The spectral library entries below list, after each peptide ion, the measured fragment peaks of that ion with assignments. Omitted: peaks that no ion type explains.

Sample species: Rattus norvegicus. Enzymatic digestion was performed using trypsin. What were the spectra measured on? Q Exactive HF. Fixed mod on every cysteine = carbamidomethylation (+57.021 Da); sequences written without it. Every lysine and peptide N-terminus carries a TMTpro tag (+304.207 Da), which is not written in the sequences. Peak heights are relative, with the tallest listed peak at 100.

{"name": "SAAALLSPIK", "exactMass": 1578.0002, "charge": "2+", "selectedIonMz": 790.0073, "ms2": [[305.214,11,"whole tag"],[364.251,2,"a1"],[392.246,12,"b1"],[435.289,2,"a2"],[451.320,35,"y1"],[463.284,12,"b2"],[506.327,4,"a3"],[534.321,22,"b3"],[564.403,4,"y2"],[577.363,4,"a4"],[587.350,4,"b4-H2O"],[605.358,41,"b4"],[661.457,62,"y3"],[690.447,5,"a5"],[700.434,2,"b5-H2O"],[718.442,52,"b5"],[730.478,2,"y4-H2O"],[748.489,43,"y4"],[803.531,3,"a6"],[813.519,2,"b6-H2O"],[831.526,40,"b6"],[861.573,17,"y5"],[890.563,4,"a7"],[900.546,9,"b7-H2O"],[918.557,35,"b7"],[974.657,9,"y6"],[1045.694,7,"y7"],[1116.732,4,"y8"],[1128.695,6,"b9"],[1187.771,3,"y9"],[1579.007,100,"precursor"]]}
Estimated probability: 99%